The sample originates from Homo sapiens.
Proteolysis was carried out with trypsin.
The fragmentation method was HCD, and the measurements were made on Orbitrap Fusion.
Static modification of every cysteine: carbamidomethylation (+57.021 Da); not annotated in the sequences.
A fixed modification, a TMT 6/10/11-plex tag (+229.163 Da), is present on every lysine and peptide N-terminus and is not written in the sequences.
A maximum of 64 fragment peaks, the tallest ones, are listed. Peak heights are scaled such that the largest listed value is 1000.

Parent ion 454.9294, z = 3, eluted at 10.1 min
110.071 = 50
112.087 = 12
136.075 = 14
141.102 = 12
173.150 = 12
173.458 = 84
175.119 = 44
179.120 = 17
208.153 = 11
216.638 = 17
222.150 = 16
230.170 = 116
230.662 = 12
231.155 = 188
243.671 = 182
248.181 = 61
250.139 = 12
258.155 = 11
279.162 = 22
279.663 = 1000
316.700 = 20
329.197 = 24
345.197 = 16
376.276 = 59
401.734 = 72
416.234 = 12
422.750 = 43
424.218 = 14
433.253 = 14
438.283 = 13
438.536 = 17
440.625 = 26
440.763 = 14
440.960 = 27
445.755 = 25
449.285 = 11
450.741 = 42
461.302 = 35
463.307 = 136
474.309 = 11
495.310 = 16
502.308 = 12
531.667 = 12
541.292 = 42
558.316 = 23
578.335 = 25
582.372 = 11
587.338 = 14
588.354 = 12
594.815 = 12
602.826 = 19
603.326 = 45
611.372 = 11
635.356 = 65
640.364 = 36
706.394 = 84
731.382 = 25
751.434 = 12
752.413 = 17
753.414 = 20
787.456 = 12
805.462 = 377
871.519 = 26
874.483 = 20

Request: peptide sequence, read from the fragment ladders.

The precursor has m/z 454.9294 and charge 3+, which gives a neutral mass of 1361.766 Da.

y ions, from the C-terminus, starting at water plus a proton (19.018):
y1 376.276: +357.258 = K(+229.16)
y2 463.307: +87.031 = S
y3 578.335: +115.028 = D
y4 635.356: +57.021 = G
y5 706.394: +71.038 = A
y6 805.462: +99.068 = V
Whole peptide (MH+) minus the last y ion: 557.31 = unidentified residues

From these steps alone: [gap 557.31]VAGDSK.

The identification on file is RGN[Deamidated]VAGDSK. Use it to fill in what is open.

[TMT6plex]-RGN[Deamidated] accounts for the 557.31 gap (calc. 557.312).
The whole peptide comes to 1361.767 Da, against 1361.766 measured.

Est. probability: 98%
Ion assignments: 279.663 is b3²⁺ | 805.462 is y6 | 463.307 is y2 | 230.170 is tag ion | 706.394 is y5 | 635.356 is y4 | 376.276 is y1 | 541.292 is b3-NH3 | 450.741 is b7²⁺ | 640.364 is b4-NH3 | 578.335 is y3 | 329.197 is b4²⁺ | 558.316 is b3 | 222.150 is b2²⁺ | 112.087 is imm R-NH3 | 787.456 is y6-H2O